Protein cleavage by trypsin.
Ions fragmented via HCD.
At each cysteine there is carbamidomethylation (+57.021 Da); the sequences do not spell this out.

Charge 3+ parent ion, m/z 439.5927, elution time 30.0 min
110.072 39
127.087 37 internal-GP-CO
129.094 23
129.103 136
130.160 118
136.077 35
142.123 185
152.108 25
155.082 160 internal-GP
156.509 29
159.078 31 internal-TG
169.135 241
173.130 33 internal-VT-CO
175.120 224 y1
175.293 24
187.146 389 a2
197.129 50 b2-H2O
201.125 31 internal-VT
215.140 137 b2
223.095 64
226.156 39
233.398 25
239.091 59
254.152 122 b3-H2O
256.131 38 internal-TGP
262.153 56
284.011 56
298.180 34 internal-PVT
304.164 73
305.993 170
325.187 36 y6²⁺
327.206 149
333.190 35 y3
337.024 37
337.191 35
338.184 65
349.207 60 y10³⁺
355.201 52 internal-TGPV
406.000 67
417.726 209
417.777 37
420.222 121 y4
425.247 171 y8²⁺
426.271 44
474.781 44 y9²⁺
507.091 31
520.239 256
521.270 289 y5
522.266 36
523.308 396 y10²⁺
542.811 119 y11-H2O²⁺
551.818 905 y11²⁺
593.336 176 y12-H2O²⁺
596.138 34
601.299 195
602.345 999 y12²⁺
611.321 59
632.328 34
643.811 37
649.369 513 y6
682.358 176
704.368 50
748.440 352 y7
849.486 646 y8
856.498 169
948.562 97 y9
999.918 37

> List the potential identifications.
ITGPVTVKTSGTR [99%]